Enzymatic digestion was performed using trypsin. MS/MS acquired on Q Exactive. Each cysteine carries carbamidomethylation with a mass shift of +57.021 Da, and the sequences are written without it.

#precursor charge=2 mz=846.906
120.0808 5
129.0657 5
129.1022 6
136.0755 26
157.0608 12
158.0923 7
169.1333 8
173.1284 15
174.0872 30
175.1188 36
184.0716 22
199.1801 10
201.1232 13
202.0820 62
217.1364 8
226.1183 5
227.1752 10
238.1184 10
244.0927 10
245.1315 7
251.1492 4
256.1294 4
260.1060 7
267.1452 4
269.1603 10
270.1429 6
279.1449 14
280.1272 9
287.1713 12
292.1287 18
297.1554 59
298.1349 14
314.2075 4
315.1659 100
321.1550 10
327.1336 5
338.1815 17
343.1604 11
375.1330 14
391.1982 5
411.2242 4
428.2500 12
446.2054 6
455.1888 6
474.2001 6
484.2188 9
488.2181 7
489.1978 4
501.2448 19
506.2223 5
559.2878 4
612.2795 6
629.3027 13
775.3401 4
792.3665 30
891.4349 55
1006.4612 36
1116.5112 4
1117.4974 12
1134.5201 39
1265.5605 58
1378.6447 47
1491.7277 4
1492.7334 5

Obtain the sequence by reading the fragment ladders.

Precursor neutral mass is 1691.797 Da (m/z 846.906, charge state 2+).

y ions, from the C-terminus, starting at water plus a proton (19.018):
y1 175.1188: +156.1010 = R
y2 338.1815: +163.0627 = Y
y3 501.2448: +163.0633 = Y
y4 629.3027: +128.0579 = Q
y5 792.3665: +163.0638 = Y
y6 891.4349: +99.0684 = V
y7 1006.4612: +115.0263 = D
y8 1134.5201: +128.0589 = Q
y9 1265.5605: +131.0404 = M
y10 1378.6447: +113.0842 = L/I
y11 1491.7277: +113.0830 = L/I
From the final y ion to the full peptide (MH+): 201.08 = tentatively N + S, order unknown

Beginning at a proton (1.007), read the b ions from the N-terminus:
b2 202.0820: +201.0747 = tentatively N + S, order unknown
b3 315.1659: +113.0839 = L/I
b4 428.2500: +113.0841 = L/I
b5 559.2878: +131.0378 = M

The steps fix <201.0747>LLMQDVYQYYR, where a mass stands for residues that they leave open. Leu and Ile weigh the same, so both are written L.

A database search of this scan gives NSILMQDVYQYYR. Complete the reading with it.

NS accounts for the 201.0747 gap (calc. 201.075).
Calculated mass 1691.798 Da; observed 1691.797 Da.

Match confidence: 99%
Annotation: 175.12 = y1, 338.18 = y2, 501.24 = y3, 629.30 = y4, 792.37 = y5, 891.43 = y6, 1006.46 = y7, 1134.52 = y8, 1265.56 = y9, 1378.64 = y10, 1491.73 = y11, 202.08 = b2, 315.17 = b3, 428.25 = b4, 559.29 = b5, 158.09 = y1-17, 321.16 = y2-17, 484.22 = y3-17, 612.28 = y4-17, 775.34 = y5-17, 1116.51 = y8-18, 1117.50 = y8-17, 184.07 = b2-18, 297.16 = b3-18, 411.22 = b4-17, 174.09 = a2, 287.17 = a3, 173.13 = int(SI-28), 199.18 = int(IL-28), 201.12 = int(SI), 217.14 = int(LM-28), 227.18 = int(IL), 244.09 = int(QD), 245.13 = int(LM), 260.11 = int(MQ), 292.13 = int(YQ), 314.21 = int(SIL), 327.13 = int(YY), 343.16 = int(QDV), 375.13 = int(MQD), 391.20 = int(VYQ), 455.19 = int(YQY), 474.20 = int(MQDV), 488.22 = int(LMQD), 506.22 = int(QDVY), 136.08 = imm Y, 1492.73 = y11 iso1